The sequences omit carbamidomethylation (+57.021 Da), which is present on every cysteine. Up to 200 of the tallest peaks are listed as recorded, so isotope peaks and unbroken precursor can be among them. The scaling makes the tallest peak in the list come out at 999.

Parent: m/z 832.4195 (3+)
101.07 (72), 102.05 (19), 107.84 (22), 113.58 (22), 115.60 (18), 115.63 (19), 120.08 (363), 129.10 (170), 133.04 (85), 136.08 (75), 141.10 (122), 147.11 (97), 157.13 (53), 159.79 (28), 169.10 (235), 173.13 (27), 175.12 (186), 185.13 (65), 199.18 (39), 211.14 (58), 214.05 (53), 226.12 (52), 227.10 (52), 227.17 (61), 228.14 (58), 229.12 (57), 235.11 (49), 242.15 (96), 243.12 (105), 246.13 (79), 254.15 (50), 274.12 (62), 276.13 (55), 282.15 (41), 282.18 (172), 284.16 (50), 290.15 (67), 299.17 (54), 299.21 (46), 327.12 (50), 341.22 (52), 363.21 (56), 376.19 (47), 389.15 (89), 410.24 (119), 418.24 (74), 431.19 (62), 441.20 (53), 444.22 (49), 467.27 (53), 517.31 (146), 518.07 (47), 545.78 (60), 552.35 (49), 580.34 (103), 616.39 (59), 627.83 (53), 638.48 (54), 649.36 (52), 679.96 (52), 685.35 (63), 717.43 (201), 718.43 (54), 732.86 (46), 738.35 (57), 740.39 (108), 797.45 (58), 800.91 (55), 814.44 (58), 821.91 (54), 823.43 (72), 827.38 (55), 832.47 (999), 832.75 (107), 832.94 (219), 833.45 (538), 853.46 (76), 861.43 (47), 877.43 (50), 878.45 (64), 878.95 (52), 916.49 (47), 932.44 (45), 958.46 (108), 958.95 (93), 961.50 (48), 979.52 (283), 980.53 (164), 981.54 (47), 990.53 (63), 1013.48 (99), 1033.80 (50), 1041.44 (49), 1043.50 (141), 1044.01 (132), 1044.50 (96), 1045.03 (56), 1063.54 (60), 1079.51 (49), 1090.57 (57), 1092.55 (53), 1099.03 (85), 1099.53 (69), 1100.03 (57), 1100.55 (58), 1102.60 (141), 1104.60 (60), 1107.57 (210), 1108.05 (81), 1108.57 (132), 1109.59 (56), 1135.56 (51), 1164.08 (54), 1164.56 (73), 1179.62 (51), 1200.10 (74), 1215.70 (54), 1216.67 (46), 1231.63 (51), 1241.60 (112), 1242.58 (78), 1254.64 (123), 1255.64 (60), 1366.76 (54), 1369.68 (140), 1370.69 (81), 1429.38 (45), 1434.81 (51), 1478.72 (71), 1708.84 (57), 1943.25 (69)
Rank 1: PALQGLCLCLDFQFDTVVKDR
Conf.: 99%
Modified residues: only the fixed ones
Calculated monoisotopic mass: 2494.2349 Da
Matched intensity: 49%
Measured neutral mass: 2494.237 Da
Residues the ladder does not order: P1-A2, F14-D15
Annotation:
imm. Q: 101.07
imm. F: 120.08
imm. C(cam): 133.04
a(2): 141.10
internal-AL-CO: 157.13
b(2): 169.10
y(1): 175.12
internal-AL: 185.13
internal-LD: 229.12
internal-LQ: 242.15
internal-LC-CO: 246.13
internal-LC: 274.12
internal-FQ: 276.13
b(3): 282.18
y(2): 290.15
internal-LQG: 299.17
internal-CLD: 389.15
b(4): 410.24
y(3): 418.24
b(5): 467.27
y(4): 517.31
y(9)-NH3²⁺: 545.78
a(6): 552.35
b(6): 580.34
y(5): 616.39
y(10)²⁺: 627.83
y(11)²⁺: 685.35
y(6): 717.43
y(6)+i: 718.43
y(12)-H2O²⁺: 732.86
b(7): 740.39
y(7)-H2O: 814.44
y(13)²⁺: 821.91
b(8): 853.46
y(14)²⁺: 878.45
y(14)²⁺+i: 878.95
y(15)²⁺: 958.46
y(8)-H2O: 961.50
y(8): 979.52
y(8)+i: 980.53
y(8)+2i: 981.54
b(9): 1013.48
y(17)²⁺: 1043.50
y(17)²⁺+i: 1044.01
y(17)²⁺+2i: 1044.50
y(9)-NH3: 1090.57
y(18)-NH3²⁺: 1099.03
y(18)-NH3²⁺+i: 1099.53
y(18)-NH3²⁺+2i: 1100.03
y(9): 1107.57
y(9)+i: 1108.57
y(19)²⁺: 1164.08
b(11): 1241.60
y(10): 1254.64
y(10)+i: 1255.64
y(11): 1369.68
y(11)+i: 1370.69

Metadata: Recorded for this sample: run type: standard. Fragmentation was done with HCD. The sample consists of synthetic peptides.